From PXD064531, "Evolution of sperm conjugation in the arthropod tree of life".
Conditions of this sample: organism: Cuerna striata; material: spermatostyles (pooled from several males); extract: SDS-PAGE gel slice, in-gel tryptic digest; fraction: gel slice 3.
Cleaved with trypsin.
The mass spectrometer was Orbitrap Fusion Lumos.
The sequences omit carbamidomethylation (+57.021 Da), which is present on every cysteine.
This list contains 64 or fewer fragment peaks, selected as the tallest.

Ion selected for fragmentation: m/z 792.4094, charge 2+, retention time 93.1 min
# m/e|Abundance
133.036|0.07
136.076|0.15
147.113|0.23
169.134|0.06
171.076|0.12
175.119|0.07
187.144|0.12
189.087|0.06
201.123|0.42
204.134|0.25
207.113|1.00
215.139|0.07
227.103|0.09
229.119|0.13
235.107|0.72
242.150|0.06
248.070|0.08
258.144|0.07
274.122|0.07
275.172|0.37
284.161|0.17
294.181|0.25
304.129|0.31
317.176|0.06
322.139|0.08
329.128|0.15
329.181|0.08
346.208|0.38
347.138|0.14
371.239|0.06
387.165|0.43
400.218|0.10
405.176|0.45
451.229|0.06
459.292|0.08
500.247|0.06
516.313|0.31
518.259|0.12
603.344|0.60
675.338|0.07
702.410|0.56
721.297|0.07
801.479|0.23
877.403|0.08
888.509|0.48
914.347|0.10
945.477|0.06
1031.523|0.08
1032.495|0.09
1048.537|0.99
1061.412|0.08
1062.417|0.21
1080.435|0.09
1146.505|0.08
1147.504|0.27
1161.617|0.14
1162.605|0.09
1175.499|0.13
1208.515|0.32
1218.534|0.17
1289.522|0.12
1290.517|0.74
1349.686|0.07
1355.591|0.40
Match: SFSTICSVVSGLAAGK
Chance of being right: 0.99
Modified residues: only the fixed ones | Formula: C68H114N18O23S | Theoretical neutral mass: 1582.8025 Da | Order not fixed by the main ion series: S1-F2
Labelled peaks: 147.11 = y(1); 171.08 = ST-H2O internal; 187.14 = TI-CO internal; 189.09 = ST internal; 204.13 = y(2); 207.11 = a(2); 215.14 = TI internal; 235.11 = b(2); 242.15 = GLA internal; 248.07 = CS internal; 258.14 = y(3)-NH3; 274.12 = IC internal; 275.17 = y(3); 304.13 = b(3)-H2O; 322.14 = b(3); 329.13 = CSV-H2O internal; 329.18 = y(4)-NH3; 346.21 = y(4); 347.14 = CSV internal; 405.18 = b(4)-H2O; 459.29 = y(5); 516.31 = y(6); 518.26 = b(5)-H2O; 603.34 = y(7); 702.41 = y(8); 801.48 = y(9); 888.51 = y(10); 1031.52 = y(11)-NH3; 1048.54 = y(11); 1161.62 = y(12)